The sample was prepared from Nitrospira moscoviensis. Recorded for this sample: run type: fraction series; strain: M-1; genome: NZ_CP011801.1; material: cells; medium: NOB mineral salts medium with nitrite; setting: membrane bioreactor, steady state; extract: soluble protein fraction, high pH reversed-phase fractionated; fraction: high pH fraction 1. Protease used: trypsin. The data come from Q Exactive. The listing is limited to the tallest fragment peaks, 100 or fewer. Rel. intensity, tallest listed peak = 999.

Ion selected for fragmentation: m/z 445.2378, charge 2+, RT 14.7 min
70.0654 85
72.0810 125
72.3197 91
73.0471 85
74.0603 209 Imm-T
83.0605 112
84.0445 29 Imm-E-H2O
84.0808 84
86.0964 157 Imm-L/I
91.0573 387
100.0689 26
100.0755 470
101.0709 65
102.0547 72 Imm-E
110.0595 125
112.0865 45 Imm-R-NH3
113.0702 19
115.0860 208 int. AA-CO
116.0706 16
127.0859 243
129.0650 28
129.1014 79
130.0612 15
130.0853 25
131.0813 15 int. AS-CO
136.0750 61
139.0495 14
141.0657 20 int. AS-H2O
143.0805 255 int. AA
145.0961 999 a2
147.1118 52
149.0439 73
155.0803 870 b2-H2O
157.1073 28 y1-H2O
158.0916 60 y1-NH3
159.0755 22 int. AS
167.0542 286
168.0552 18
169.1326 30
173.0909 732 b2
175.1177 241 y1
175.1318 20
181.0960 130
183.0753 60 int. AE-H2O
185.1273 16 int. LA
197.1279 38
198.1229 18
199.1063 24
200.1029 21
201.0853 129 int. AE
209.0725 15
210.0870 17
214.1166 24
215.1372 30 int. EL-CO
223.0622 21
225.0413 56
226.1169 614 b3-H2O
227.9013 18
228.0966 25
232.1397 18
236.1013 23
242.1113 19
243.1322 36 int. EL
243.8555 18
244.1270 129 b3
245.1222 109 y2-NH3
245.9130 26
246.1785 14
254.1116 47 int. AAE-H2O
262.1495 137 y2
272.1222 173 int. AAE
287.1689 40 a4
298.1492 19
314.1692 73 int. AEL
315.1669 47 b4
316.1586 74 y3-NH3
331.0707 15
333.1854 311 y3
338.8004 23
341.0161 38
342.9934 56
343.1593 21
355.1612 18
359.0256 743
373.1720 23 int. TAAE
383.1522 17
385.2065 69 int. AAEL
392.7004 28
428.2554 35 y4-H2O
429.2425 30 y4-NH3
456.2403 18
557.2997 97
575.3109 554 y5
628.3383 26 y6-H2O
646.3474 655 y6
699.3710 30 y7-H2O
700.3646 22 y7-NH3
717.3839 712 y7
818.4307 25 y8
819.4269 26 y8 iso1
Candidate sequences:
1. ATAAELASR | 0.99
Calculated mass: 888.4665 Da; Explained intensity: 66%; Protein match: D-arabinose 5-phosphate isomerase (kdsD, A0A0K2GFH1); Protein positions: 284-292; Taxon: Nitrospira moscoviensis; Precursor neutral mass: 888.461 Da; Residues the ladder does not order: E5-L6